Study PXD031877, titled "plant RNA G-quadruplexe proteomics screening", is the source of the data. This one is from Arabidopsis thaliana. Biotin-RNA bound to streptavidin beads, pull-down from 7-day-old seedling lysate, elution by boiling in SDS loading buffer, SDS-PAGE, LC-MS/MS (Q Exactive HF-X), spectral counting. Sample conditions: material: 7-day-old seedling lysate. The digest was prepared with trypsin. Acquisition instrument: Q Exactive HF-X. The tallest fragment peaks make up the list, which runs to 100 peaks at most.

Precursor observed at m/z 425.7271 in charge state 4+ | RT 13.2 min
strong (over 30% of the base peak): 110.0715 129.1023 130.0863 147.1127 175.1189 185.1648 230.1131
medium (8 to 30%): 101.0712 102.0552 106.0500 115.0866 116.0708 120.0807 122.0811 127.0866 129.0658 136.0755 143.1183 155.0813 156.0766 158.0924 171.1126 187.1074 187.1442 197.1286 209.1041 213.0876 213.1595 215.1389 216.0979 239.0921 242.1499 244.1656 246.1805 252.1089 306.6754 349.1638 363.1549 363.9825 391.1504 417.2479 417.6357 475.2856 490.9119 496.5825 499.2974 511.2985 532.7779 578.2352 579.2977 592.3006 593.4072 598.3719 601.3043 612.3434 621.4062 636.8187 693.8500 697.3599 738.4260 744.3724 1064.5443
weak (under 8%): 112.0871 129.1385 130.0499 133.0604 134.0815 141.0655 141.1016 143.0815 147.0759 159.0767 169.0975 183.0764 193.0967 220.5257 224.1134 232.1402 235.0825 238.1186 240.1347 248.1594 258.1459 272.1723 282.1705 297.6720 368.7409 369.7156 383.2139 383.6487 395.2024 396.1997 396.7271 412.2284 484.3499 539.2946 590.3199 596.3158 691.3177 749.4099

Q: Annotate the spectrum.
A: H immonium 110.0715; y1-18 129.1023; a2 185.1648; y1 147.1127; y1-17 130.0863; y4 475.2856; y5^2 306.6754; y10^2 601.3043; y5 612.3434; y9^2 532.7779; E immonium 102.0552; Q immonium 101.0712; y12^2 693.8500; y9 1064.5443; b2 213.1595; y10-18^2 592.3006; y2 246.1805; y13^2 744.3724; y13^3 496.5825; b5 499.2974; y11^2 636.8187; y6 749.4099; int AHSV 395.2024; y5-18^2 297.6720

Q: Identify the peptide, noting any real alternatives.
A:
  VLTNAHSVEHHTQVK, 99%
Probable second peptide in the scan: LGAVVHQK (2+), giving b2 171.1126; b3 242.1499; y3 412.2284; y4 511.2985; y7 738.4260